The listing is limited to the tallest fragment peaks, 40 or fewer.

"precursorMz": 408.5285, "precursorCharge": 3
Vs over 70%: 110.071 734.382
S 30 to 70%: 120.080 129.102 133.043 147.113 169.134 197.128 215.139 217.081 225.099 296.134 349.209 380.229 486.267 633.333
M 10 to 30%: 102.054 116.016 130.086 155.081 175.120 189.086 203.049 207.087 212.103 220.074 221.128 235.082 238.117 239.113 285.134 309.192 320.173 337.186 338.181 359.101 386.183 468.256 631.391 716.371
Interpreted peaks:
147.113 → y(1) +K
349.209 → y(3) +TT
486.267 → y(4) +H
633.333 → y(5) +F
734.382 → y(6) +T
129.102 → y(1)-H2O
130.086 → y(1)-NH3
468.256 → y(4)-H2O
716.371 → y(6)-H2O
359.101 → b(3)-H2O
133.043 → a(1)
220.074 → a(2)
189.086 → int SE-CO
197.128 → int IT-H2O
215.139 → int IT
217.081 → int SE
239.113 → int HT
285.134 → int FH
386.183 → int TFH
102.054 → imm. E
110.071 → imm. H
120.080 → imm. F
Top candidate: C(cam)SEITFHTTK
Certainty: very strong, 99%
Close rivals: nothing close
Modified residues: carbamidomethylation on C1; Chemical formula: C52H82N14O18S; Calculated mass: 1222.5652 Da; Explained intensity: 61%; Backbone bonds with an ion: 5 of 9; Order taken from the database: C1-I4

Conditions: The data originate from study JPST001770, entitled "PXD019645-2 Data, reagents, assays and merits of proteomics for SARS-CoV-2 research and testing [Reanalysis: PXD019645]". Digestion protease: trypsin. Acquisition instrument: Orbitrap Fusion Lumos.